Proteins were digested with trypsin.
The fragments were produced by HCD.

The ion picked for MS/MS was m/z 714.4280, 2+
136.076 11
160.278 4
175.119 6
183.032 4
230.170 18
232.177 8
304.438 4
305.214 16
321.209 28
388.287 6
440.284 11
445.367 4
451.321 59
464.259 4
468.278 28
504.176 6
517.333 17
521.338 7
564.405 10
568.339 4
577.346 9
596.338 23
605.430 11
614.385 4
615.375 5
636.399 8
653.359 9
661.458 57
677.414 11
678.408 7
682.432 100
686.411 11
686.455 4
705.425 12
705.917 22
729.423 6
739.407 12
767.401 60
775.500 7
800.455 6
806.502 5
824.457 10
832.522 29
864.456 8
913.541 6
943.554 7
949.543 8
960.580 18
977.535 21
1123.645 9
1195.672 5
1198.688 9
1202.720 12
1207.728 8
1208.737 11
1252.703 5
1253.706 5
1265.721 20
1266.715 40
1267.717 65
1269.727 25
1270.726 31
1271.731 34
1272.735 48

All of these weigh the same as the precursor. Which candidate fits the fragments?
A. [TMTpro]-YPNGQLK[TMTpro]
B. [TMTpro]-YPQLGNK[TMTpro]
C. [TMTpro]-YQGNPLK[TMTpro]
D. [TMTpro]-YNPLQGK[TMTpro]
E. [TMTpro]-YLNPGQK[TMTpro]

Option C.

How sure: almost certain, 99%
Peak labels: Imm-Y = 136.08, tag ion = 305.21, a1 = 440.28, y1 = 451.32, b1 = 468.28, y2 = 564.41, a2 = 568.34, b2 = 596.34, b3 = 653.36, y3 = 661.46, precursor-18(2+) = 705.43, precursor-17(2+) = 705.92, a4 = 739.41, b4 = 767.40, y4 = 775.50, y5 = 832.52, b5 = 864.46, y6-17 = 943.55, a6 = 949.54, y6 = 960.58, b6 = 977.54